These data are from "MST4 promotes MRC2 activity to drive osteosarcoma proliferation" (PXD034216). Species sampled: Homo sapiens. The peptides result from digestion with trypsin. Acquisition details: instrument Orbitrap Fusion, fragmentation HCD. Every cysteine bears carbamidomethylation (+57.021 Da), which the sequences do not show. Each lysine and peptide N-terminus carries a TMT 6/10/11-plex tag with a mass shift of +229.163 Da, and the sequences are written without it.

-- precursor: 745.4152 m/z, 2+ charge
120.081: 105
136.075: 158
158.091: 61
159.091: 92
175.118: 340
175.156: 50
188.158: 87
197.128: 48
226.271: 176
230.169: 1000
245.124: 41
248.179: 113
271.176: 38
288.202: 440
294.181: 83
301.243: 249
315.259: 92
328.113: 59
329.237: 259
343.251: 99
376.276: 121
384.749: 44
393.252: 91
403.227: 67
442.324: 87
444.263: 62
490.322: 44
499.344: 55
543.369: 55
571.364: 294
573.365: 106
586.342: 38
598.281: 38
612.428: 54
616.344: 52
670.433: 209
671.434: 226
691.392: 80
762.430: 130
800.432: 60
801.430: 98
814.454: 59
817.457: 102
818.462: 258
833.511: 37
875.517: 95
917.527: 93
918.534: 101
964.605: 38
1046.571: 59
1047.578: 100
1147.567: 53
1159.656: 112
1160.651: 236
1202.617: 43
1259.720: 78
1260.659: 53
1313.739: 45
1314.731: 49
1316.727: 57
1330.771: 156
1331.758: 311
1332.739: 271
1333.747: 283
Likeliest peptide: IFSNALPDDLR
Conf.: almost certain, 99%
Alternative assignments: none in contention
Mods: only the fixed ones
Explained intensity: 34%
Residues the ladder does not order: S3-N4, P7-D8
Peak identities: imm. F = 120.081; y1-NH3 = 158.091; y1 = 175.118; whole tag = 230.169; y2-NH3 = 271.176; y2 = 288.202; a1 = 315.259; int. PDD = 328.113; b1 = 343.251; y3 = 403.227; b2 = 490.322; y5-NH3 = 598.281; b4 = 691.392; b5 = 762.430; b6 = 875.517; y10 = 1147.567; b9 = 1202.617